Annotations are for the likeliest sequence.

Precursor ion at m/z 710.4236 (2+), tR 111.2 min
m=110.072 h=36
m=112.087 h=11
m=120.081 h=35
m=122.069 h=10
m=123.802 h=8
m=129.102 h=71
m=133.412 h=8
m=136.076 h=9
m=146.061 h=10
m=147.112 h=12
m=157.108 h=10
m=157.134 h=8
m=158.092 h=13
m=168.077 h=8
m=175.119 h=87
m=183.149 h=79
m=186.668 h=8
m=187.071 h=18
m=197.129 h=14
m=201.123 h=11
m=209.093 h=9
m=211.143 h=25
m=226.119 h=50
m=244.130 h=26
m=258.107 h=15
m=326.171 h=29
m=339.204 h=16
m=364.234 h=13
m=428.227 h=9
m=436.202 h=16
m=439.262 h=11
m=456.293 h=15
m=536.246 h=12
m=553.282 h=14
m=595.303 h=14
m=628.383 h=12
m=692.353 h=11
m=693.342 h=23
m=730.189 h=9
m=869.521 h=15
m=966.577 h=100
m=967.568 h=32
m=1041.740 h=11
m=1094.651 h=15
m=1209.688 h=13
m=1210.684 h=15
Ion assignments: 112.087: imm. R-NH3, 157.108: y1-H2O, 158.092: y1-NH3, 175.119: y1, 183.149: a2, 211.143: b2, 244.130: int DK, 326.171: b3, 339.204: int PLQ, 439.262: y4-NH3, 456.293: y4, 628.383: y6, 869.521: y8, 966.577: y9, 1094.651: y10, 1209.688: y11, 1210.684: y11 iso1
Putative peptide: PLDKPLQTAPALR
Conf.: 0.99
Elemental formula: C64H110N18O18 | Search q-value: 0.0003 | Species: Chlamydomonas reinhardtii | Specificity: one end was not made by the enzyme

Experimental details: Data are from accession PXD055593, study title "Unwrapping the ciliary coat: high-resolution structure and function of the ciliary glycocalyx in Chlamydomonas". This sample is of Chlamydomonas reinhardtii origin. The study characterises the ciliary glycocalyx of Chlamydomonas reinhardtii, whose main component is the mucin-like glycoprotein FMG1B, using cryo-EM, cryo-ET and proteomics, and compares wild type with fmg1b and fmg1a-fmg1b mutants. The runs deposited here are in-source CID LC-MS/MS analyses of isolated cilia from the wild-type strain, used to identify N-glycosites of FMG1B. Isolated cilia lysed in Tris/SDS buffer with sonication, 60 µg protein digested with trypsin and desalted; nano-LC on a 50 cm C18 column, Q Exactive HF, in-source collision-induced dissociation MS/MS for N-glycopeptide identification. The sample was digested using trypsin. Fragmentation: HCD; instrument: Q Exactive HF.